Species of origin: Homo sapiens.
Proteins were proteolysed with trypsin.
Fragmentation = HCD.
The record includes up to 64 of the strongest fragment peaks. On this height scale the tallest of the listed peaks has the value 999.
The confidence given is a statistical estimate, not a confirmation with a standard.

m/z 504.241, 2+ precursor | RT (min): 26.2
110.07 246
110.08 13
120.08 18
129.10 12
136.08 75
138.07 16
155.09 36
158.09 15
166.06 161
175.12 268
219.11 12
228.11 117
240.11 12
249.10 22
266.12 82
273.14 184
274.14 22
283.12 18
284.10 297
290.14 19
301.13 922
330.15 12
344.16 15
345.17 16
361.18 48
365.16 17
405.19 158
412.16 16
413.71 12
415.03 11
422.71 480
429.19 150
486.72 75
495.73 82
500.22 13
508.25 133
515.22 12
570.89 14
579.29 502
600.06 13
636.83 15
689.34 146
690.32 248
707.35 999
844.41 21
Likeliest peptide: YHQAFADR [99%]
Mods: none; Molecular formula: C45H62N14O13; Calculated mass: 1006.4621 Da; Intensity explained: 82%; Bonds covered: 7 of 7; Protein match: Tektin-4 (TEKT4, Q8WW24); Residues: 52-59; Precursor neutral mass: 1006.467 Da
Fragment matches: Imm-H 110.07, Imm-F 120.08, Imm-Y 136.08, y1-NH3 158.09, y1 175.12, AF internal 219.11, HQ internal 266.12, a2 273.14, b2-H2O 283.12, y2 290.14, b2 301.13, y3-NH3 344.16, y6-H2O++ 345.17, y3 361.18, b3-NH3 412.16, y7-H2O++ 413.71, y7++ 422.71, b3 429.19, precursor-NH3++ 495.73, b4 500.22, y4 508.25, y5 579.29, y6-H2O 689.34, y6-NH3 690.32, y6 707.35, y7 844.41